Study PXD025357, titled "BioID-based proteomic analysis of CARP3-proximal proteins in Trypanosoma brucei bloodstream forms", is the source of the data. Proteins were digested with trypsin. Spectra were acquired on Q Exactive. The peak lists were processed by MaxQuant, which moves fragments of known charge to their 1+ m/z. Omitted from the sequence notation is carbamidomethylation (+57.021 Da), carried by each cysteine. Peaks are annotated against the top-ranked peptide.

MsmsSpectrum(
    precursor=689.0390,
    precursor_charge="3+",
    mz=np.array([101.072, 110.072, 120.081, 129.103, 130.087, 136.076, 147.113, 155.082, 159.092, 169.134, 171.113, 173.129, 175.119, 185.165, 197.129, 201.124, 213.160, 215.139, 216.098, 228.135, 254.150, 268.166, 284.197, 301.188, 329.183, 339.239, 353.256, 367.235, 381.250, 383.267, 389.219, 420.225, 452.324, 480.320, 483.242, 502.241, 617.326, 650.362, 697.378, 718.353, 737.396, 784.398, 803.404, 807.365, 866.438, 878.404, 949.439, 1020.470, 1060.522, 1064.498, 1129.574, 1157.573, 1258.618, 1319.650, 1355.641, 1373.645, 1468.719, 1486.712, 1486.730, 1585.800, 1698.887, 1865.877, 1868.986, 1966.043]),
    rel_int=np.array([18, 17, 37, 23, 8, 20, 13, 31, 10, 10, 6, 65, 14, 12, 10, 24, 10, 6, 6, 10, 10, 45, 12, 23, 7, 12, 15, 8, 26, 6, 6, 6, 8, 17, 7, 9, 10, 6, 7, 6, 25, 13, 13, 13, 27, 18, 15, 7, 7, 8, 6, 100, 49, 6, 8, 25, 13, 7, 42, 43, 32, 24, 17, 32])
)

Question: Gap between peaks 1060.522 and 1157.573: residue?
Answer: With a residue mass of 97.053, proline (P) matches the gap of 97.051.

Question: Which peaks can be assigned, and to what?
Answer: 175.119 y1; 650.362 y5; 737.396 y6; 866.438 y7; 1060.522 y9; 1157.573 y10; 1258.618 y11; 1373.645 y12; 1486.730 y13; 1585.800 y14; 1698.887 y15; 1868.986 y17; 1966.043 y18; 197.129 b2; 254.150 b3; 367.235 b4; 480.320 b5; 1355.641 y12-H2O; 1468.719 y13-H2O; 784.398 y14-H2O^2+; 169.134 a2; 339.239 a4; 452.324 a5; 155.082 int. PG; 171.113 int. GL; 185.165 int. LV-CO; 213.160 int. LV; 216.098 int. TN; 228.135 int. NL; 268.166 int. PGL; 284.197 int. GLL; 329.183 int. TNL; 381.250 int. PGLL; 383.267 int. GLLV; 110.072 H immonium; 120.081 F immonium

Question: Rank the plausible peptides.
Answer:
  VPGLLVIDTPGHESFTNLR	near certain, 99%